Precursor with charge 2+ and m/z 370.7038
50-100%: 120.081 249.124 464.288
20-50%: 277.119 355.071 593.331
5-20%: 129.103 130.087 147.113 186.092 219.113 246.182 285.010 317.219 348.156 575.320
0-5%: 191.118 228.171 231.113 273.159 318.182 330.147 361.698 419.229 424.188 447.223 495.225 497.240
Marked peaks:
147.113 y1 +K
246.182 y2 +V
317.219 y3 +A
464.288 y4 +F
593.331 y5 +E
277.119 b2 +FE
424.188 b3 +F
495.225 b4 +A
129.103 y1-H2O
130.087 y1-NH3
228.171 y2-H2O
575.320 y5-H2O
249.124 a2
361.698 precursor-H2O^2
191.118 internal-FA-CO
219.113 internal-FA
318.182 internal-FAV
330.147 internal-EFA-H2O
348.156 internal-EFA
447.223 internal-EFAV
120.081 Imm-F
ID: FEFAVK
P(correct): 99%
Runners-up: none
Mods: none
Precursor error: +3.5 ppm
Intensity explained: 92%
Cleavages seen: 5 of 5
Precursor neutral mass: 739.393 Da

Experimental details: The sample was obtained from Homo sapiens. Protein digestion was performed with trypsin. For these spectra the fragmentation method was HCD.